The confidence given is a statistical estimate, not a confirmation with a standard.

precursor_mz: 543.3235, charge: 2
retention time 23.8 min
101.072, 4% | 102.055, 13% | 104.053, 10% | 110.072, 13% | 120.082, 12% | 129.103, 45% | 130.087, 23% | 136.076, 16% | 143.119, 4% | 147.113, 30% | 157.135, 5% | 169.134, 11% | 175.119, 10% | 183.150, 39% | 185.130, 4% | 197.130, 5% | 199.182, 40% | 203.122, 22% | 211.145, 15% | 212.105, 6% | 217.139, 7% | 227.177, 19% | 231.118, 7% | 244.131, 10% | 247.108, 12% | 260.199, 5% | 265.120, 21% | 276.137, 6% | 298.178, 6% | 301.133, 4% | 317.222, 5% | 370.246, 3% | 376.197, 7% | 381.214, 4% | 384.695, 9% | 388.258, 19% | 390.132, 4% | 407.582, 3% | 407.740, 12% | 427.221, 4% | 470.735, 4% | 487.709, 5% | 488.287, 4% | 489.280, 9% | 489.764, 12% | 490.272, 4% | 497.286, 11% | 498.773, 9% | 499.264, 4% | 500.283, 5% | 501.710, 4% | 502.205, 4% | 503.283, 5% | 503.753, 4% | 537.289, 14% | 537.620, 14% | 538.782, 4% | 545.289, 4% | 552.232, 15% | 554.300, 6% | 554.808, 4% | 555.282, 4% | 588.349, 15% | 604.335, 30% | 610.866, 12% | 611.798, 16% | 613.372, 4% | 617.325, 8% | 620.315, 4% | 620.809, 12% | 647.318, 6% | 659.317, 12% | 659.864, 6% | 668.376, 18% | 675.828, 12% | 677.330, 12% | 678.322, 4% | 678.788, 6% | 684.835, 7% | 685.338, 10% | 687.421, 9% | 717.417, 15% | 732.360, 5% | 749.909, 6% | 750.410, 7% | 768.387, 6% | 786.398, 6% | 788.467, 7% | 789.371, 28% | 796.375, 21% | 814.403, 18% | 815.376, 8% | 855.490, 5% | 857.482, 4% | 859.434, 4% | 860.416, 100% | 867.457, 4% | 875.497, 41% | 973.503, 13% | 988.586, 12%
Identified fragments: y1 (175.119); y4 (376.197); y5 (489.280); y6 (588.349); y7 (687.421); y8 (788.467); y9 (875.497); y10 (988.586); b2 (211.145); b3 (298.178); y9-H2O (857.482); b4-H2O (381.214); a2 (183.150)
Top hit: PLSTVVLGSGR
Confidence: confident, 99%
Chemical formula: C47H84N14O15
Intensity explained: 15%
Bond coverage: 8 of 10
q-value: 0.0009
Specificity: one end was not made by the enzyme
Order not fixed by the main ion series: G8-G10

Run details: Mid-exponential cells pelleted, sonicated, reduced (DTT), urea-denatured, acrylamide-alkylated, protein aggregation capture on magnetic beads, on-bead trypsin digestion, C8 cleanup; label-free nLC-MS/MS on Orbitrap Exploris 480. Conditions of this sample: material: cells; genotype: wild type; treatment: electron donor: methanol; dose: 20 mM; medium: sulfate basal medium with cobalt and vitamin B12; time: mid-exponential phase. Peptides were produced with trypsin as the protease. Instrument and fragmentation method: Orbitrap Exploris 480, HCD.